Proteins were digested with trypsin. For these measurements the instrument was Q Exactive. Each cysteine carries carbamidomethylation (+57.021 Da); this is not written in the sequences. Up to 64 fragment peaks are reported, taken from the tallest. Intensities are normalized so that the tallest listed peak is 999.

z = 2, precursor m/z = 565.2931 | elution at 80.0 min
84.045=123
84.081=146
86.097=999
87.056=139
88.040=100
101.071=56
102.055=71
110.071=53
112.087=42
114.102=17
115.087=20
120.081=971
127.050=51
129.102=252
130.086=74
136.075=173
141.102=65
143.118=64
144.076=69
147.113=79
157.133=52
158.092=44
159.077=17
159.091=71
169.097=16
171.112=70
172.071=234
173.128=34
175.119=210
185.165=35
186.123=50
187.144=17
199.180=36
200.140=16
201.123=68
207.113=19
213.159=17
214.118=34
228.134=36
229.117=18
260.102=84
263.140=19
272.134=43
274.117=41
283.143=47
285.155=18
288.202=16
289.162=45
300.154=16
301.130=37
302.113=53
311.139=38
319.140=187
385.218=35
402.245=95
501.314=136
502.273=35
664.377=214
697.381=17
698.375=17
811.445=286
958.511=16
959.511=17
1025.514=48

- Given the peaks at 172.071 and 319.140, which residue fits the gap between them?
  Gap 147.069: phenylalanine (F), residue mass 147.068.

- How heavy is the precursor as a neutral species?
  1128.572 Da. Working: subtract the proton mass 1.00728 from the m/z, then multiply by 2.

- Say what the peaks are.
  86.097	imm(L/I)
87.056	a1
112.087	imm(R-NH3)
120.081	imm(F)
136.075	imm(Y)
144.076	a2
158.092	y1-NH3
172.071	b2
175.119	y1
185.165	internal-VL-CO
200.140	internal-LN-CO
213.159	internal-VL
228.134	internal-LN
263.140	internal-YV
272.134	y2-NH3
283.143	internal-FY-CO
289.162	y2
301.130	b3-H2O
302.113	b3-NH3
311.139	internal-FY
319.140	b3
385.218	y3-NH3
402.245	y3
501.314	y4
664.377	y5
811.445	y6
958.511	y7
959.511	y7 13C

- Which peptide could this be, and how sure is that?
  NGFFYVLNR (prob. 0.99)